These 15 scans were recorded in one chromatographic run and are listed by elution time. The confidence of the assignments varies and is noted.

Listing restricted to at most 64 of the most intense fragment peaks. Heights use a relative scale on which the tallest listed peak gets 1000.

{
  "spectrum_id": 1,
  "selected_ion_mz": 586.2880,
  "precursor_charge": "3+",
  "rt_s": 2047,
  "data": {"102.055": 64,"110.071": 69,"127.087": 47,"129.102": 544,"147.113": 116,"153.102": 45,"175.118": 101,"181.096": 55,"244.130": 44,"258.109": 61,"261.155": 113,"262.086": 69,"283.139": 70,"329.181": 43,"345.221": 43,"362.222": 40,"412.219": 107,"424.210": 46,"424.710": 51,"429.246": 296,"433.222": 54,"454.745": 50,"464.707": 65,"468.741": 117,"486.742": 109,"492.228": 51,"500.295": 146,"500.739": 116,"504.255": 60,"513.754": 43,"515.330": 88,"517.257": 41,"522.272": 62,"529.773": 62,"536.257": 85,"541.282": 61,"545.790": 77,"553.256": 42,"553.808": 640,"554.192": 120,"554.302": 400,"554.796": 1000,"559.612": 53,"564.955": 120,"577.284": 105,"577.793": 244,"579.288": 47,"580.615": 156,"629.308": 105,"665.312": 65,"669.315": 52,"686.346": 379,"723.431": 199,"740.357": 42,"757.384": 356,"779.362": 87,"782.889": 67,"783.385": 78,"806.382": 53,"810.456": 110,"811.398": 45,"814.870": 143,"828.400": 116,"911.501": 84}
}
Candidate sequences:
- KAEKVD[-18.0106]M[+15.9949]EAAGEAPANK 55%
- KAEKVDM[+15.9949]E[-18.0106]AAGEAPANK 30%
Peak labels under the best match:
147.11 y1+
261.16 y2+
429.25 y4+
686.35 y7+
757.38 y8+
779.36 y15++
329.18 b3+
500.74 b9++
536.26 b10++
129.10 y1-H2O+
244.13 y2-NH3+
412.22 y4-NH3+
669.32 y7-NH3+
740.36 y8-NH3+
811.40 y9-NH3+
492.23 b9-NH3++
564.96 prec-CH4SO+++
580.62 prec-NH3+++
258.11 int AGE
283.14 int PAN
102.06 imm E

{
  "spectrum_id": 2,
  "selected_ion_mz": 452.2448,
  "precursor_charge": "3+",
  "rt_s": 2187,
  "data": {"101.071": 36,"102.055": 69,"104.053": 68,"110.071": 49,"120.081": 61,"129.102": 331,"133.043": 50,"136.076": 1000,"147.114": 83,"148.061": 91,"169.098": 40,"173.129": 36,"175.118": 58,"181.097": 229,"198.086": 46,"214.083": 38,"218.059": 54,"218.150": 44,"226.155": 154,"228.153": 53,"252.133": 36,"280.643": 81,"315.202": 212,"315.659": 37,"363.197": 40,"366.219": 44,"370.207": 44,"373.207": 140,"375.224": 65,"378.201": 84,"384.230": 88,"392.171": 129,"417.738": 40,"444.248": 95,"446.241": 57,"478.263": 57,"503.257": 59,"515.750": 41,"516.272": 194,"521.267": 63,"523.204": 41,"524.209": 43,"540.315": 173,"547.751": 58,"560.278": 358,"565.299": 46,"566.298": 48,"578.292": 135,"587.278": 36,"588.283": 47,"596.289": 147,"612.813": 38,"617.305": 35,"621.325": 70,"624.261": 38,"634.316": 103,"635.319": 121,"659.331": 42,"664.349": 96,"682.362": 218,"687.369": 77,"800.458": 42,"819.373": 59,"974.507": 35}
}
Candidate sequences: unidentified

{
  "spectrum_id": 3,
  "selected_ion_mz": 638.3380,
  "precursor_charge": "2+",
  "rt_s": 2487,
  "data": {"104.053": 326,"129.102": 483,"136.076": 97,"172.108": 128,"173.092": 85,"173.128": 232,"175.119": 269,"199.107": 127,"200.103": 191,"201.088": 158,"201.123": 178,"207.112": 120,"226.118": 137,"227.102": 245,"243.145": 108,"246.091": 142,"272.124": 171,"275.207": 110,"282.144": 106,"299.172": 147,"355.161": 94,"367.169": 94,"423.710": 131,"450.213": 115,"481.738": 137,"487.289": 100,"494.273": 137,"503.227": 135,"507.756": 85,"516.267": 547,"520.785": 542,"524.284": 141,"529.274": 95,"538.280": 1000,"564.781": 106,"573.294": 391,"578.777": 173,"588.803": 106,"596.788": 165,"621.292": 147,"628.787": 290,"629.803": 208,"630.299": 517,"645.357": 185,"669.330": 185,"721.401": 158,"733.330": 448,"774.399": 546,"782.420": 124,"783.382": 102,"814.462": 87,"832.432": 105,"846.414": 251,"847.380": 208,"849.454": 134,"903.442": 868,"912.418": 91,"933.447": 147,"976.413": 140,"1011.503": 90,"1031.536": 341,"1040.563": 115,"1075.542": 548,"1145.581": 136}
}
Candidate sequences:
- YAPEEVVPDKK at M+1 65%
Peak labels:
275.21 y2+
487.29 y4+
814.46 y7+
1040.56 y9+
520.79 y9++
564.78 b10++
129.10 y1-H2O+
207.11 a2+
136.08 imm Y

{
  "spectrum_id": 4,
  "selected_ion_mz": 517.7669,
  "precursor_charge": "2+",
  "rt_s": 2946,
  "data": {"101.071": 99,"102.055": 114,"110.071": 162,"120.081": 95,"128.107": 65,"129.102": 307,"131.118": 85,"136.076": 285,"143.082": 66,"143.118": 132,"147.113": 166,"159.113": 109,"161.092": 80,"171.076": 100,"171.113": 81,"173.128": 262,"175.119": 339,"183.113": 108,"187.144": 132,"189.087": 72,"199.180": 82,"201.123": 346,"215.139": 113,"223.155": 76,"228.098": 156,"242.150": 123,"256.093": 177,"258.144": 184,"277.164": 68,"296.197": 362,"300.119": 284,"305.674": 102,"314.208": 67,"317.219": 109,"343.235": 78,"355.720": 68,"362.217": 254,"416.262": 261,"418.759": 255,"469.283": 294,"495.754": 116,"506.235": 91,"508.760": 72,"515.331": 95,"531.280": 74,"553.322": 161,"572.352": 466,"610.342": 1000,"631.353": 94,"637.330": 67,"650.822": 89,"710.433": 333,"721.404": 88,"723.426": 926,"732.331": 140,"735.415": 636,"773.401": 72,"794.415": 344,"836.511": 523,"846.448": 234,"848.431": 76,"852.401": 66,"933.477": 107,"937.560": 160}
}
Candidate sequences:
- TSE[-18.0106]YGVQLR 90%
Formula: C45H71N13O15
Theoretical neutral mass: 1033.5193 Da
Backbone bonds with an ion: 7 of 8
Peak labels:
175.12 y1+
416.26 y3+
515.33 y4+
572.35 y5+
735.42 y6+
846.45 y7+
933.48 y8+
189.09 b2+
300.12 b3+
171.08 b2-H2O+
161.09 a2+
508.76 prec-H2O++
101.07 imm Q
136.08 imm Y

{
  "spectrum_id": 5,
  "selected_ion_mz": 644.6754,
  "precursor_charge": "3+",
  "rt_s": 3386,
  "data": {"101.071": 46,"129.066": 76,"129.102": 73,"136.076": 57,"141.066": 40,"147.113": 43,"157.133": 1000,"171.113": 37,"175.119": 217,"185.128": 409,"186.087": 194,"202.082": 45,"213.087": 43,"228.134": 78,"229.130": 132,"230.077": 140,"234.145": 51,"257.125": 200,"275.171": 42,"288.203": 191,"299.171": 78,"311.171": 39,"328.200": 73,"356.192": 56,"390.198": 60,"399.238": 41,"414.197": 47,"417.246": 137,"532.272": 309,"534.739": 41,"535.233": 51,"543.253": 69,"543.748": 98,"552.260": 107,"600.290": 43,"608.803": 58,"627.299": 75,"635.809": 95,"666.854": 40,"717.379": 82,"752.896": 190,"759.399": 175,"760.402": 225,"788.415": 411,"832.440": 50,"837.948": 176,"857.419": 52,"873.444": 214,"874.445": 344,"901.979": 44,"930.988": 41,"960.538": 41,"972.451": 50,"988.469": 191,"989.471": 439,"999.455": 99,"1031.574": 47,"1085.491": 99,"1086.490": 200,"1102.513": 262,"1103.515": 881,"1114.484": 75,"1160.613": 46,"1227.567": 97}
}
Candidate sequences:
- AGGAVAATTAEAKLDEQLSK at M+1 99%
Formula: C81H139N23O31
Theoretical neutral mass: 1930.0007 Da
Backbone bonds with an ion: 13 of 19
Peak labels:
147.11 y1+
234.15 y2+
832.44 y7+
960.54 y8+
1031.57 y9+
1160.61 y10+
666.85 y12++
717.38 y13++
752.90 y14++
788.42 y15++
837.95 y16++
901.98 y18++
129.07 b2+
186.09 b3+
257.13 b4+
356.19 b5+
129.10 y1-H2O+
101.07 a2+
229.13 a4+
328.20 a5+

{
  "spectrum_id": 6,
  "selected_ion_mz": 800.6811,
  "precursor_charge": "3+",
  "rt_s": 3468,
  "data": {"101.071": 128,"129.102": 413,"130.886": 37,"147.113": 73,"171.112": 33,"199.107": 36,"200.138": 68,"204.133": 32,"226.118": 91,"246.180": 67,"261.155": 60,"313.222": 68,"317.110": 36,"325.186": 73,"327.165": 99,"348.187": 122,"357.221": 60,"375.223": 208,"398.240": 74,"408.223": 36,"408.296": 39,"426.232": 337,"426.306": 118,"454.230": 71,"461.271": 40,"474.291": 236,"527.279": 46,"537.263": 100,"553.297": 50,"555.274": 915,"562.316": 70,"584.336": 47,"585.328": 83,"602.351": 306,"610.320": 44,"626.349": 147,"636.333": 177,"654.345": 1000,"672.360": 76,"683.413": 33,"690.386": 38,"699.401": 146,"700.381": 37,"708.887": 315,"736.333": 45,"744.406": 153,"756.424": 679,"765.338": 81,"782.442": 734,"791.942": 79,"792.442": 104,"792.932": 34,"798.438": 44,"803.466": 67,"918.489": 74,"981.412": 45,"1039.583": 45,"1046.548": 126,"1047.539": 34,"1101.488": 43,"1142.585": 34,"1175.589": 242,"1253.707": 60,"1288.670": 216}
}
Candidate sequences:
- SNDVTRENANMNADTPAGMMMK at M+2 40%
Peak labels:
147.11 y1+
765.34 y7+
981.41 y9+
317.11 b3+
1101.49 b10+
129.10 y1-H2O+

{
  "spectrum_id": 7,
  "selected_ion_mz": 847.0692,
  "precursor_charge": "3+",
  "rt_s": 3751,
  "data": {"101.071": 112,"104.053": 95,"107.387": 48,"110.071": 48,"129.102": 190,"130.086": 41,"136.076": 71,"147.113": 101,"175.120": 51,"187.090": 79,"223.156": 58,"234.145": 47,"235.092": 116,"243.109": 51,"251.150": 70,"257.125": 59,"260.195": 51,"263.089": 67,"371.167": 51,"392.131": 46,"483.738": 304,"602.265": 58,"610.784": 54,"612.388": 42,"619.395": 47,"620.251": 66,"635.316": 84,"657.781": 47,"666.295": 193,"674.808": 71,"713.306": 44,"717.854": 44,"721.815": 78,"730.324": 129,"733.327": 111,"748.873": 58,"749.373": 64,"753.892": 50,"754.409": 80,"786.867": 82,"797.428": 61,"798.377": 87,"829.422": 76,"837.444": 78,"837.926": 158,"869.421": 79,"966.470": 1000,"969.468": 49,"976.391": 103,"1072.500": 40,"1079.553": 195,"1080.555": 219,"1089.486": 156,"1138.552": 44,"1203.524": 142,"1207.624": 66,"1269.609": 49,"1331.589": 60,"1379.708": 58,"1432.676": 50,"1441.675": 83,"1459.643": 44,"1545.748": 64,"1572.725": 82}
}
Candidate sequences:
- MMEANRNELNQQLPAYC[+57.0215]QISK at M+1 99%
Formula: C105H172N32O35S3
Theoretical neutral mass: 2537.1825 Da
Backbone bonds with an ion: 13 of 20
Peak labels:
147.11 y1+
234.15 y2+
635.32 y5+
798.38 y6+
869.42 y7+
966.47 y8+
483.74 y8++
1079.55 y9+
1207.62 y10+
1138.55 y19++
263.09 b2+
392.13 b3+
976.39 b8+
1089.49 b9+
1203.52 b10+
602.27 b10++
1331.59 b11+
666.30 b11++
1459.64 b12+
730.32 b12++
1572.73 b13+
786.87 b13++
129.10 y1-H2O+
130.09 y1-NH3+
1432.68 y12-NH3+
657.78 b11-NH3++
721.82 b12-NH3++
235.09 a2+
243.11 int NQ
257.13 int QQ
371.17 int NQQ
620.25 int PAYC[+57.0215]Q
101.07 imm Q
104.05 imm M
136.08 imm Y
1080.56 y9+ isotope

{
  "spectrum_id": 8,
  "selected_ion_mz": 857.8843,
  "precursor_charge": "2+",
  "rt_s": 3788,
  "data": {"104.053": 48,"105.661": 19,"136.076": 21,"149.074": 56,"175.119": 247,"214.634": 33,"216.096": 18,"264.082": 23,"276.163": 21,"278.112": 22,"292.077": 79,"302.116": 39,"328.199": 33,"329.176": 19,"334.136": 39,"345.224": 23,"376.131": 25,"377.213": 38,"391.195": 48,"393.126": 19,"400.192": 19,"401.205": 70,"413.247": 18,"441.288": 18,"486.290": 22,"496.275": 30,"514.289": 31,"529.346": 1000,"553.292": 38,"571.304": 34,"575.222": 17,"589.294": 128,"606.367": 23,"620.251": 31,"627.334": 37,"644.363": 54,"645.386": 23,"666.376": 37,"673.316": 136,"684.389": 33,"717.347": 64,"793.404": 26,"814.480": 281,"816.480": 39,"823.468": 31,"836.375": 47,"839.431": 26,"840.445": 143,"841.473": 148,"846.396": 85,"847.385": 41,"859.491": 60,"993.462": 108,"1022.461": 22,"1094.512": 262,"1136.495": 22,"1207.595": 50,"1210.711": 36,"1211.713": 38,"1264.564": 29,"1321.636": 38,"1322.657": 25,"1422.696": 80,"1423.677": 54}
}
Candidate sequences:
- MC[+57.0215]TNLTFEQPDTTR at M+1 99%
Formula: C70H112N20O26S2
Theoretical neutral mass: 1712.7498 Da
Backbone bonds with an ion: 11 of 13
Peak labels:
175.12 y1+
276.16 y2+
377.21 y3+
589.29 y5+
717.35 y6+
846.40 y7+
993.46 y8+
1094.51 y9+
1207.60 y10+
1321.64 y11+
1422.70 y12+
292.08 b2+
393.13 b3+
620.25 b5+
264.08 a2+
376.13 int C[+57.0215]TN
104.05 imm M

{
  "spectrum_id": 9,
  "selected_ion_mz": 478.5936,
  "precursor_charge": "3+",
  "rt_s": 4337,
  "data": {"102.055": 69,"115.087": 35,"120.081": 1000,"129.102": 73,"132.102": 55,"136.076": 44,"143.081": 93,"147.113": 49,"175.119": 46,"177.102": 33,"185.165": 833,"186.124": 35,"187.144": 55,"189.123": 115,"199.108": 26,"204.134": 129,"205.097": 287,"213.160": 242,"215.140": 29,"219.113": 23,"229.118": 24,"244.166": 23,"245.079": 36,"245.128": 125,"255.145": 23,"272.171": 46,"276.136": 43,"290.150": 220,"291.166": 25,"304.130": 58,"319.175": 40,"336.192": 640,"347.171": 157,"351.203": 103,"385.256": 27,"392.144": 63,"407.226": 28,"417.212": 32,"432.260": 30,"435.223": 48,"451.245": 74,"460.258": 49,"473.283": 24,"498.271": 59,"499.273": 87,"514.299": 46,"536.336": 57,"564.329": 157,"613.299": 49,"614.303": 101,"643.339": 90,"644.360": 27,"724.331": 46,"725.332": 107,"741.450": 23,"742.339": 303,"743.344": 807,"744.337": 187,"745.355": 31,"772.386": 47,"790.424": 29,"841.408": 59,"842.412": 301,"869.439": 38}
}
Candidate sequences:
- RFFLPEEEIPR at M+1 98%
Formula: C67H101N17O18
Theoretical neutral mass: 1431.7510 Da
Backbone bonds with an ion: 8 of 10
Peak labels:
175.12 y1+
272.17 y2+
385.26 y3+
514.30 y4+
643.34 y5+
772.39 y6+
869.44 y7+
435.22 y7++
451.25 b3+
564.33 b4+
790.42 b6+
255.15 y2-NH3+
644.36 b5-NH3+
536.34 a4+
102.06 imm E
120.08 imm F

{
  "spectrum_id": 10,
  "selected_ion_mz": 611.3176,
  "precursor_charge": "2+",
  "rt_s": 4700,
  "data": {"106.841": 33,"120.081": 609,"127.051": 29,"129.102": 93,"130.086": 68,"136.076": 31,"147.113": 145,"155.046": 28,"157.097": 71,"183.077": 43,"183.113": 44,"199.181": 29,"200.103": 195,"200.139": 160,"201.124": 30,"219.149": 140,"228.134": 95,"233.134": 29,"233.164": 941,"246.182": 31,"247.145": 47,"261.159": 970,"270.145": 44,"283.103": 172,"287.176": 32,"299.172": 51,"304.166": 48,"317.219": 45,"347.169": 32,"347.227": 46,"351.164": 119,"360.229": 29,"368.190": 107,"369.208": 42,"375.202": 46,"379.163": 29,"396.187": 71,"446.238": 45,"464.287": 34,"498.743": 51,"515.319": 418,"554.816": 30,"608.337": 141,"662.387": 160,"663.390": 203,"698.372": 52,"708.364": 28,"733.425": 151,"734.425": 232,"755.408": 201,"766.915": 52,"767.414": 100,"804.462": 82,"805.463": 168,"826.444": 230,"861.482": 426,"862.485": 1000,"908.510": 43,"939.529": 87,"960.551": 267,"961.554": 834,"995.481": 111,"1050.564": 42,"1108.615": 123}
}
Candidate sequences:
- GN[-17.0265]QLAFGSFGIK 45%
- GNQ[-17.0265]LAFGSFGIK 30%
Peak labels under the best match:
147.11 y1+
317.22 y3+
464.29 y4+
608.34 y6+
755.41 y7+
826.44 y8+
939.53 y9+
155.05 b2+
283.10 b3+
396.19 b4+
129.10 y1-H2O+
130.09 y1-NH3+
1050.56 y10-NH3+
379.16 b4-NH3+
127.05 a2+
368.19 a4+
120.08 imm F

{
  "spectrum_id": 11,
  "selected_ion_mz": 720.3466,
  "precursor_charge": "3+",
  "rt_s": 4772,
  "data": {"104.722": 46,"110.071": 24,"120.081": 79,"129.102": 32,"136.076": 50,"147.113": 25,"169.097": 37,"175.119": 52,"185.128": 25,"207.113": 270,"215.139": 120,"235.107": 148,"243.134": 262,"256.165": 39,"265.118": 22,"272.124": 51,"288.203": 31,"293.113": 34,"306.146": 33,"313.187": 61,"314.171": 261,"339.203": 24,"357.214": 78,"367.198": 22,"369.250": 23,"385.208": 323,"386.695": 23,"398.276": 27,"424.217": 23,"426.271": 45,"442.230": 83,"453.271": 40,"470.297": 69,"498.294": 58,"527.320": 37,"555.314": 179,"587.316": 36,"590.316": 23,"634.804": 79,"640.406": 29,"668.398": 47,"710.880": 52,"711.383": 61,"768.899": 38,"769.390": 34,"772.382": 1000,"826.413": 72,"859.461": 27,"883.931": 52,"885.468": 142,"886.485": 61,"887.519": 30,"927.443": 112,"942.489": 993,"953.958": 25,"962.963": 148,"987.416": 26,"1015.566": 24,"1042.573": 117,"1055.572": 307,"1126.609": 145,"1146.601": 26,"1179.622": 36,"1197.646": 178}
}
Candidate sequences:
- SFASDN[+0.9840]NSGVHPLVMEALNR 50%
- SFASDNN[+0.9840]SGVHPLVMEALNR 35%
Peak labels under the best match:
175.12 y1+
1042.57 y9+
1179.62 y10+
590.32 y10++
768.90 y14++
826.41 y15++
883.93 y16++
927.44 y17++
962.96 y18++
235.11 b2+
306.15 b3+
953.96 y18-H2O++
207.11 a2+
110.07 imm H
120.08 imm F

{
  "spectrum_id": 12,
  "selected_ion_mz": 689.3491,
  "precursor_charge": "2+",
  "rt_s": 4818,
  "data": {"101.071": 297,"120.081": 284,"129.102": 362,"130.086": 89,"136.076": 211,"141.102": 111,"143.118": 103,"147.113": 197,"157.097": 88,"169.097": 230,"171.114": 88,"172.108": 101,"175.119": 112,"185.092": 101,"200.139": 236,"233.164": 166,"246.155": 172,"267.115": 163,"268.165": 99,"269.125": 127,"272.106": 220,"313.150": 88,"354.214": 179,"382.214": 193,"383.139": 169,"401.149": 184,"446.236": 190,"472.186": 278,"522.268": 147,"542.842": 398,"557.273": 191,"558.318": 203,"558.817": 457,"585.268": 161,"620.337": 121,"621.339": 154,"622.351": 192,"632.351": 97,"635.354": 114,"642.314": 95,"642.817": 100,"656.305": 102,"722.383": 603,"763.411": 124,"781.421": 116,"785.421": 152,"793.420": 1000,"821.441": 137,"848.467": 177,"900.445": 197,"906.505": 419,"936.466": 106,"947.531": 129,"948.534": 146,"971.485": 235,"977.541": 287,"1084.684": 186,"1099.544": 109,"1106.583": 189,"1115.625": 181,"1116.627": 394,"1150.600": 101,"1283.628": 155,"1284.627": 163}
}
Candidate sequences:
- C[+39.9949]KEALAYIAEAR 75%
Peak labels:
175.12 y1+
246.16 y2+
446.24 y4+
722.38 y6+
793.42 y7+
906.51 y8+
977.54 y9+
1106.58 y10+
272.11 b2+
401.15 b3+
472.19 b4+
585.27 b5+
656.31 b6+
383.14 b3-H2O+
557.27 a5+
136.08 imm Y

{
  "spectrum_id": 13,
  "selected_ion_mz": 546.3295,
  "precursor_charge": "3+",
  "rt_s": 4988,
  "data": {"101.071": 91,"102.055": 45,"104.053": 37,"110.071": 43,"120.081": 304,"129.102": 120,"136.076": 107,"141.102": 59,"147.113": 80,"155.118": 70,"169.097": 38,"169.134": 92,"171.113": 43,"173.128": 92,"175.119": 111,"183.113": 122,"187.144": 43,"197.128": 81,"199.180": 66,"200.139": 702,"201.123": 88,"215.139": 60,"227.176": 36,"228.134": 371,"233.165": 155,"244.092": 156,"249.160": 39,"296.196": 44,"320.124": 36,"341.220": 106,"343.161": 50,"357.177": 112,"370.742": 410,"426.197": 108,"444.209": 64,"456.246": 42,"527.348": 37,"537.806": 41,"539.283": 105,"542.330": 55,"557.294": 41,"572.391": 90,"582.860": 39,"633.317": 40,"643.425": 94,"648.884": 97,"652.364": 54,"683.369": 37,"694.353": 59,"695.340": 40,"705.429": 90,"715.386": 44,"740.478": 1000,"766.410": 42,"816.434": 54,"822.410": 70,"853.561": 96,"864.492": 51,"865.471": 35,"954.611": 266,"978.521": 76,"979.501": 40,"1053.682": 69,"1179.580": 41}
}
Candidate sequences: no confident match

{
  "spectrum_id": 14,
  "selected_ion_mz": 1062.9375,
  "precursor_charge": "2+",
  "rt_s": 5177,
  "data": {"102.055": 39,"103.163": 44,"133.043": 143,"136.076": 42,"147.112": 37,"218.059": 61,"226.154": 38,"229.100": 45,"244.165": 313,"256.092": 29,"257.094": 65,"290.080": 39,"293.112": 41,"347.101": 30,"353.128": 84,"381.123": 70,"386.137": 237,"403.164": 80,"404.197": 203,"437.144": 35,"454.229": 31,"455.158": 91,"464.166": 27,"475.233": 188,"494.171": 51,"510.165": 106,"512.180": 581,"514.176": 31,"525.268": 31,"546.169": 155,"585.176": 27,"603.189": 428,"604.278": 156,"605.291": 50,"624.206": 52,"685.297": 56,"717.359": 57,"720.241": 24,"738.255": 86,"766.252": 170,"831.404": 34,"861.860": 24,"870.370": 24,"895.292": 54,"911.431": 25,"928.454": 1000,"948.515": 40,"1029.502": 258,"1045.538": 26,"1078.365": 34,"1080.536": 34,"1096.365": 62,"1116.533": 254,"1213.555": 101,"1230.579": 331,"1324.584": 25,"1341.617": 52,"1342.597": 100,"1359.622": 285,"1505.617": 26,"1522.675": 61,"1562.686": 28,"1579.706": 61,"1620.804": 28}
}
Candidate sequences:
- C[+39.9949]LEC[+57.0215]GYENSTPNLEAC[+57.0215]PK 75%
Peak labels:
147.11 y1+
244.17 y2+
404.20 y3+
475.23 y4+
604.28 y5+
717.36 y6+
831.40 y7+
928.45 y8+
1029.50 y9+
1116.53 y10+
1230.58 y11+
1359.62 y12+
1522.68 y13+
1579.71 y14+
870.37 y15++
257.09 b2+
386.14 b3+
546.17 b4+
603.19 b5+
766.25 b6+
895.29 b7+
1096.37 b9+
226.15 y2-H2O+
911.43 y8-NH3+
1213.56 y11-NH3+
1341.62 y12-H2O+
1342.60 y12-NH3+
1562.69 y14-NH3+
861.86 y15-NH3++
585.18 b5-H2O+
1078.37 b9-H2O+
229.10 a2+
738.26 a6+
218.06 int C[+57.0215]G
290.08 int EC[+57.0215]
293.11 int YE
347.10 int EC[+57.0215]G
381.12 int C[+57.0215]GY
403.16 int LEC[+57.0215]
454.23 int PNLE
510.17 int EC[+57.0215]GY
525.27 int PNLEA
685.30 int PNLEAC[+57.0215]
102.06 imm E
133.04 imm C(cam)
136.08 imm Y

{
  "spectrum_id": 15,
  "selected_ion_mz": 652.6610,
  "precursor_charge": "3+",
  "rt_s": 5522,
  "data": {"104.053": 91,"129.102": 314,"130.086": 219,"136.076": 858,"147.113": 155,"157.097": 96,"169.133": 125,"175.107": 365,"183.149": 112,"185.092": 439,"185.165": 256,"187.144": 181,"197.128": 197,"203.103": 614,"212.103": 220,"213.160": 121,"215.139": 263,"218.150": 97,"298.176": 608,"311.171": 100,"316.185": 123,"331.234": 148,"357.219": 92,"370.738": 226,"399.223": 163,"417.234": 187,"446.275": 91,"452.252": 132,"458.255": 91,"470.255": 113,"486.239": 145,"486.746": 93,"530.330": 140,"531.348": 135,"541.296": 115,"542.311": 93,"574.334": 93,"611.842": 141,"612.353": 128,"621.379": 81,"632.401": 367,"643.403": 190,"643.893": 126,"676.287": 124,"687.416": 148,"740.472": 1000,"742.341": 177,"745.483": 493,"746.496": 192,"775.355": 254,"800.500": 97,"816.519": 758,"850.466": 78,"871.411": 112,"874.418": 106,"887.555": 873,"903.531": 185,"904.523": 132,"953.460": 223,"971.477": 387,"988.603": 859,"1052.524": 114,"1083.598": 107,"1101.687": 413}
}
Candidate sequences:
- QPLQC[+57.0215]IMIPVVDEEQR at M+1 70%
Peak labels:
676.29 y5+
775.36 y6+
874.42 y7+
971.48 y8+
486.24 y8++
871.41 b7+
953.46 y8-H2O+
104.05 imm M

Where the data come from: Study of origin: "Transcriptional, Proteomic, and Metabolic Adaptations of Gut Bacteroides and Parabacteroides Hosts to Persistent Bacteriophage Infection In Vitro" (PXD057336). Protease for the digest: trypsin. Instrument: Orbitrap Exploris 480, HCD.